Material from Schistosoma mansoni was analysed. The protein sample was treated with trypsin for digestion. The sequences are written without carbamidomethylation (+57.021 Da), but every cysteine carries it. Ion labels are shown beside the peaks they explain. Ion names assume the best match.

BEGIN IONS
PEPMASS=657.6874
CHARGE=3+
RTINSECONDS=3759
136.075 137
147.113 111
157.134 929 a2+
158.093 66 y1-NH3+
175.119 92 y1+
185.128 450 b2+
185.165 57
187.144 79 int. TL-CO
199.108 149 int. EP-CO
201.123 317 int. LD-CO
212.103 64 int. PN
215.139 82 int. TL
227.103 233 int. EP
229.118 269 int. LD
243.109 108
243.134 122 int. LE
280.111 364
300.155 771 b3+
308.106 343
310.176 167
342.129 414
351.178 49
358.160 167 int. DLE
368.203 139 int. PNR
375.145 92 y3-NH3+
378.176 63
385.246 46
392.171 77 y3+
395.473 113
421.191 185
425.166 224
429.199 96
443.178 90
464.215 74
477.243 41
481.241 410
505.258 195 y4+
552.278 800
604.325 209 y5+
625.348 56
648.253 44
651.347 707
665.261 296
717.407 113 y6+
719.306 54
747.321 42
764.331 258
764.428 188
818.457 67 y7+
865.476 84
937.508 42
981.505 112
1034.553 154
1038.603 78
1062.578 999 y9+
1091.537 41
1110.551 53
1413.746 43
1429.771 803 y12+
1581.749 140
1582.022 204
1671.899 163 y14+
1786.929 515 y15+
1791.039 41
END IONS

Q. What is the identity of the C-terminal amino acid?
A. R, arginine.

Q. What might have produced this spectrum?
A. ALDLEPNRPFTLVLCGR - 99%
Apparently also in the isolation window: CFLEDVPEDTLVAGNYK, 3+, precursor 657.31. Ions: 147.113 -> y1+, 308.106 -> b2+, 310.176 -> y2+, 421.191 -> b3+, 481.241 -> y4+, 552.278 -> y5+, 651.347 -> y6+, 665.261 -> b5+, 764.331 -> b6+, 764.428 -> y7+, 865.476 -> y8+